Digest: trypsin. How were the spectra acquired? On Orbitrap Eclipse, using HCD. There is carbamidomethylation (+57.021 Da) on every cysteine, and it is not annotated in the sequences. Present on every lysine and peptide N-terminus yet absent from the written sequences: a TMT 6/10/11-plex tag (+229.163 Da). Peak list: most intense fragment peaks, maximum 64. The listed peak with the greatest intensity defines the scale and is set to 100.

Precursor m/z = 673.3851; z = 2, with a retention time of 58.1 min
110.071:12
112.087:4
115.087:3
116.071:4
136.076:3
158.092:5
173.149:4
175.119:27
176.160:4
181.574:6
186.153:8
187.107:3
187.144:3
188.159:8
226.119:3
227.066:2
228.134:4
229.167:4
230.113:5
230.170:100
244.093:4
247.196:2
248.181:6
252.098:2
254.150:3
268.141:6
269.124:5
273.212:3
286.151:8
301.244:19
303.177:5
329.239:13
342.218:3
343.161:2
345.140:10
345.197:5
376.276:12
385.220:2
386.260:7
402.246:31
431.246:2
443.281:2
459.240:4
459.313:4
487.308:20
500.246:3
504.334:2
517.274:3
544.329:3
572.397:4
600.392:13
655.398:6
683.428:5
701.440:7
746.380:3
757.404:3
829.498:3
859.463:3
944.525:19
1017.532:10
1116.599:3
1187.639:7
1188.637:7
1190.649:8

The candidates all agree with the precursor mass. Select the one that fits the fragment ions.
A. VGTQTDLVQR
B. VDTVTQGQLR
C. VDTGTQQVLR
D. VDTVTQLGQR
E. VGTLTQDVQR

VGTLTQDVQR (E).

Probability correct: 0.99
Ion assignments: 112.087 -> Imm-R-NH3; 158.092 -> y1-NH3; 175.119 -> y1; 228.134 -> int VQ; 230.113 -> int TQ; 230.170 -> tag ion; 244.093 -> int QD; 286.151 -> y2-NH3; 301.244 -> a1; 303.177 -> y2; 329.239 -> b1; 343.161 -> int QDV; 345.140 -> int TQD; 385.220 -> y3-NH3; 386.260 -> b2; 402.246 -> y3; 459.313 -> a3; 487.308 -> b3; 500.246 -> y4-NH3; 517.274 -> y4; 572.397 -> a4; 600.392 -> b4; 683.428 -> b5-H2O; 701.440 -> b5; 746.380 -> y6; 829.498 -> b6; 859.463 -> y7; 944.525 -> b7; 1017.532 -> y9